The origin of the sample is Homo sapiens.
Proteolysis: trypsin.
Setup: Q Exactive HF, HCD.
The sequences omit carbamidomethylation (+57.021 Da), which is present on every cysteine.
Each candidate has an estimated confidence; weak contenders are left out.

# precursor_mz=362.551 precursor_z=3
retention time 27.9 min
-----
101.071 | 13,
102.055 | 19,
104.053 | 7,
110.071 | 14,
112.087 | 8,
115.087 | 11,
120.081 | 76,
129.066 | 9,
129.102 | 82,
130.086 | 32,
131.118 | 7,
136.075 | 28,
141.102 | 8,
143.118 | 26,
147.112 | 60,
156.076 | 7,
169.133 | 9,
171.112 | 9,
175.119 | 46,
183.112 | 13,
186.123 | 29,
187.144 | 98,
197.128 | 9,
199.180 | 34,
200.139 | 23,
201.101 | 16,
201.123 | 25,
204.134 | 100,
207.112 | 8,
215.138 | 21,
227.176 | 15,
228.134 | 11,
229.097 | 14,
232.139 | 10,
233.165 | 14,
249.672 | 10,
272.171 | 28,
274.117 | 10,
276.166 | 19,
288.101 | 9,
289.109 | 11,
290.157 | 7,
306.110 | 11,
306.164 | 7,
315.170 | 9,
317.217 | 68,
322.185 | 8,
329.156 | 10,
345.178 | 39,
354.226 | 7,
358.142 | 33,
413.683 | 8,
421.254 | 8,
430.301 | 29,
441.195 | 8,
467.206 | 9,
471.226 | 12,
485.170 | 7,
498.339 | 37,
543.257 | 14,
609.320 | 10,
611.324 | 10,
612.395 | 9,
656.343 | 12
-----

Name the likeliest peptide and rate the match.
{"GKPMELIIGK": "99%"}

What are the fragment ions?
immonium E 102.06
immonium M 104.05
y1-H2O 129.10
y1-NH3 130.09
y1 147.11
b2 186.12
y2 204.13
y3 317.22
internal PME 358.14
y4 430.30
internal PMEL 471.23
b5 543.26
b6 656.34

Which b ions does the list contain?
b2, b5 and b6.

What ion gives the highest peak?
The identity of the m/z 204.134 peak is y2: the last 2 residues (GK), charge 1+.

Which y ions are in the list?
y1, y2, y3 and y4.